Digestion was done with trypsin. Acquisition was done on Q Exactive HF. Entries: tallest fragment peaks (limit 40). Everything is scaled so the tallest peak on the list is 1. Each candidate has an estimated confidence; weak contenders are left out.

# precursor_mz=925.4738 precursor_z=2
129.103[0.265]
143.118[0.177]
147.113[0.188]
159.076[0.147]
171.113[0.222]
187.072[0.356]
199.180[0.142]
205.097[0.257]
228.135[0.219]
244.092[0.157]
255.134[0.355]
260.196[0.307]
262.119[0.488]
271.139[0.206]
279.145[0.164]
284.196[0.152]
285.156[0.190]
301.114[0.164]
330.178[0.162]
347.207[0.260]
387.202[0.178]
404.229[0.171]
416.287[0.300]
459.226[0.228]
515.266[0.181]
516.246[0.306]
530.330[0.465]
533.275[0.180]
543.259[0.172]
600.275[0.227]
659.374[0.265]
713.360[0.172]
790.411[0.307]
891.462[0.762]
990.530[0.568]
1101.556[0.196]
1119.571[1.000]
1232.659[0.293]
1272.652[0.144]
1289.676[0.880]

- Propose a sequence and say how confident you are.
  GEFGGLGIEVTMENGVIK
Posterior probability: 0.99

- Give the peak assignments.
  129.103 y1-H2O, 143.118 GL-CO internal, 147.113 y1, 159.076 a2, 171.113 GL internal, 187.072 b2, 205.097 FG internal, 228.135 GGL internal, 244.092 EN internal, 260.196 y2, 262.119 FGG internal, 271.139 NGV internal, 284.196 LGI internal, 285.156 GGLG internal, 301.114 ENG internal, 416.287 y4, 530.330 y5, 543.259 b6-H2O, 600.275 b7-H2O, 659.374 y6, 713.360 b8-H2O, 790.411 y7, 891.462 y8, 990.530 y9, 1101.556 y10-H2O, 1119.571 y10, 1232.659 y11, 1272.652 y12-NH3, 1289.676 y12

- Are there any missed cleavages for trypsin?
  The peptide contains none.

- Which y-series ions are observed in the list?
  y1, y2, y4, y5, y6, y7, y8, y9, y10, y11 and y12.

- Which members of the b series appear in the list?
  b2.